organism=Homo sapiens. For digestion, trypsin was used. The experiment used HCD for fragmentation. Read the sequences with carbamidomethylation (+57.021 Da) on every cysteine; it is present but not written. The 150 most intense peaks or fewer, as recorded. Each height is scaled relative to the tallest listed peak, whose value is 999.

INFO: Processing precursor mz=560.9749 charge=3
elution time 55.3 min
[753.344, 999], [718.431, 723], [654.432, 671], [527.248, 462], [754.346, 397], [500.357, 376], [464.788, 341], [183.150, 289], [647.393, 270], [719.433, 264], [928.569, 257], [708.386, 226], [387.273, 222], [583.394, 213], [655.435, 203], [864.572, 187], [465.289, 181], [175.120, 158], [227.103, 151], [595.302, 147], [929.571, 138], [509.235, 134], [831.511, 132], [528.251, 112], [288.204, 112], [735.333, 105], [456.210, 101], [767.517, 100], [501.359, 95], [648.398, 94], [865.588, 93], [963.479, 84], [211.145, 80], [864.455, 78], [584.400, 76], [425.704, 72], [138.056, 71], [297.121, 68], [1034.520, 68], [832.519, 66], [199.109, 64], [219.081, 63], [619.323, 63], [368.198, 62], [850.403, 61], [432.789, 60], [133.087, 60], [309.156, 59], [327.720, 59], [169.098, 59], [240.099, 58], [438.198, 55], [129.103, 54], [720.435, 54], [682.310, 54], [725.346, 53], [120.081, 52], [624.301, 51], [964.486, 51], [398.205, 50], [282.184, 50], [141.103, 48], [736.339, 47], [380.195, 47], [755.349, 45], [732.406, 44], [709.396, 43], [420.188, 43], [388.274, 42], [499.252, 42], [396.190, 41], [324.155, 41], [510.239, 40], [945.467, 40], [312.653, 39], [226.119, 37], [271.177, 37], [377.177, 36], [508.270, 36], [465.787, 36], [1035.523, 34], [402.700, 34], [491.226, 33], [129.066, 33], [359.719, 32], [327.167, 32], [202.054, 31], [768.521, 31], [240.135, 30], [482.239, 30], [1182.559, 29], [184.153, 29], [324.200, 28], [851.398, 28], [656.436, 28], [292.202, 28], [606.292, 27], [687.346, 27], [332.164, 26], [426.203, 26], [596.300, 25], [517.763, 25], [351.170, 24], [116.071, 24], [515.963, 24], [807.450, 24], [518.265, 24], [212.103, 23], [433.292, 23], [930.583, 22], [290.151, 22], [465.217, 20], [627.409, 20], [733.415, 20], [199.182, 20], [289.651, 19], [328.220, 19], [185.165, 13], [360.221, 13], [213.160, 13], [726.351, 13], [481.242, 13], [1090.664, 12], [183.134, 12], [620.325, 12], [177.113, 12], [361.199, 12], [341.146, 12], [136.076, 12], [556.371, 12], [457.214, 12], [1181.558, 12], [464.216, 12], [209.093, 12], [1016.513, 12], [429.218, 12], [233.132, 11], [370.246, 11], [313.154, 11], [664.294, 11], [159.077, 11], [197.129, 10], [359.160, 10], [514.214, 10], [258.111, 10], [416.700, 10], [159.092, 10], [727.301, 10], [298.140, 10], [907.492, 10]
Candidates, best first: {"APAGTEPEPIAM(+15.99)LVLR": "fairly high, 90%", "PAAGTEPEPIAM(+15.99)LVLR": "very low, 10%"}
Mods: oxidation on M12
Calculated monoisotopic mass: 1679.8916 Da
Precursor mass error: +6.7 ppm
Intensity explained: 80%
Bonds covered: 13 of 15
From protein: Junctophilin-4 (JPH4, Q96JJ6)
Precursor neutral mass: 1679.903 Da
Stretches of unproven order: A1-P2, G4-T5
Peak identities (top candidate):
- int AG, 129.066
- a2, 141.103
- int GT, 159.077
- b2, 169.098
- y1, 175.120
- int PI-28, 183.150
- int PI-28+i, 184.153
- int LV-28, 185.165
- int EP-28, 199.109
- int EP-18, 209.093
- int PI, 211.145
- int LV, 213.160
- int AM(+15.99), 219.081
- int PAG, 226.119
- int EP, 227.103
- b3, 240.135
- y2-17, 271.177
- int PIA, 282.184
- y2, 288.204
- y5-64^2, 292.202
- int PEP, 324.155
- y5^2, 324.200
- int PAGT, 327.167
- y6-64^2, 327.720
- y6-64^2+i, 328.220
- int IAM(+15.99), 332.164
- int AGTE, 359.160
- y6^2, 359.719
- y6^2+i, 360.221
- y3-17, 370.246
- b5-18, 380.195
- y3, 387.273
- y3+i, 388.274
- b5, 398.205
- int PIAM(+15.99), 429.218
- y8-64^2, 432.789
- y8-64^2+i, 433.292
- int PAGTE, 456.210
- int PAGTE+i, 457.214
- y8^2, 464.788
- y8^2+i, 465.289
- y8^2+2i, 465.787
- a6, 499.252
- y4, 500.357
- y4+i, 501.359
- b6-18, 509.235
- b6-18+i, 510.239
- b6, 527.248
- b6+i, 528.251
- y5-64, 583.394
- y5-64+i, 584.400
- b7-18, 606.292
- b7, 624.301
- y5, 647.393
- y5+i, 648.398
- y6-64, 654.432
- y6-64+i, 655.435
- y6-64+2i, 656.436
- y6, 718.431
- y6+i, 719.433
- y6+2i, 720.435
- a8, 725.346
- a8+i, 726.351
- b8-18, 735.333
- b8-18+i, 736.339
- b8, 753.344
- b8+i, 754.346
- b8+2i, 755.349
- y7-64, 767.517
- y7-64+i, 768.521
- y7, 831.511
- y7+i, 832.519
- b9, 850.403
- y8-64, 864.572
- y8, 928.569
- y8+i, 929.571
- b10-18, 945.467
- b10, 963.479
- b10+i, 964.486
- b11-18, 1016.513
- b11, 1034.520
- b11+i, 1035.523
- y10-64, 1090.664
- b12, 1181.558